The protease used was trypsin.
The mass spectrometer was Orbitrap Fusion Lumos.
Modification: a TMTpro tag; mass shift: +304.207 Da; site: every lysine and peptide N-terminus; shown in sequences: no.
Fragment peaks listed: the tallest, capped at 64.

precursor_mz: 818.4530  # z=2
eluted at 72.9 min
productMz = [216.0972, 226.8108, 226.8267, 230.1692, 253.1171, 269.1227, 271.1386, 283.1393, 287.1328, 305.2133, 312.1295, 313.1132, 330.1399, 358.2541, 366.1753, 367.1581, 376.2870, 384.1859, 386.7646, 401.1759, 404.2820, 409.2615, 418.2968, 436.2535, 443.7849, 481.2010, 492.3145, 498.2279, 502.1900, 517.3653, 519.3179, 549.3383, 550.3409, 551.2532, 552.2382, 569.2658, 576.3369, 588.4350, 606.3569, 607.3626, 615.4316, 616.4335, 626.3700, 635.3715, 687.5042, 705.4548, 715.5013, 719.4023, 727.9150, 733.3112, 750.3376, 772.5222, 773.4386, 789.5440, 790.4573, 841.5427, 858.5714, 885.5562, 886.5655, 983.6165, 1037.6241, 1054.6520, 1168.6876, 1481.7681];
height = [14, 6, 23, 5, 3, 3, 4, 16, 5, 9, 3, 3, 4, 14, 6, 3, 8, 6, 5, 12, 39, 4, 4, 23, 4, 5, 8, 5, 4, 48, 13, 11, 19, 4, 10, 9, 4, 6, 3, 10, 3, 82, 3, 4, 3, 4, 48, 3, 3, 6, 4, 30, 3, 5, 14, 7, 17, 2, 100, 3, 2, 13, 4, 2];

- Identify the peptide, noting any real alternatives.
  - VLVVGNPANTNAY (confidence 99%)

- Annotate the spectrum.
  216.0972  int NT
253.1171  y2
269.1227  int GNP
271.1386  int VGN
283.1393  int NPA
287.1328  int ANT
305.2133  tag ion
312.1295  int NTN-H2O
330.1399  int NTN
367.1581  y3
376.2870  a1
384.1859  int PANT
401.1759  int ANTN
404.2820  b1
498.2279  int PANTN
517.3653  b2
569.2658  int PANTNA
588.4350  a3
616.4335  b3
687.5042  a4
715.5013  b4
733.3112  y7-NH3
750.3376  y7
772.5222  b5
858.5714  a6
886.5655  b6
983.6165  b7
1037.6241  b8-NH3
1054.6520  b8
1168.6876  b9

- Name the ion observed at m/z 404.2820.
  m/z 404.2820, ion b1, the first residue (V), charge 1+.

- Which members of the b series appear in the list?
  b1, b2, b3, b4, b5, b6, b7, b8 and b9.

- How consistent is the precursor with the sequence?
  The error is -2.3 ppm relative to the theoretical m/z of 818.4549.

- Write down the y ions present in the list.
  y2, y3 and y7.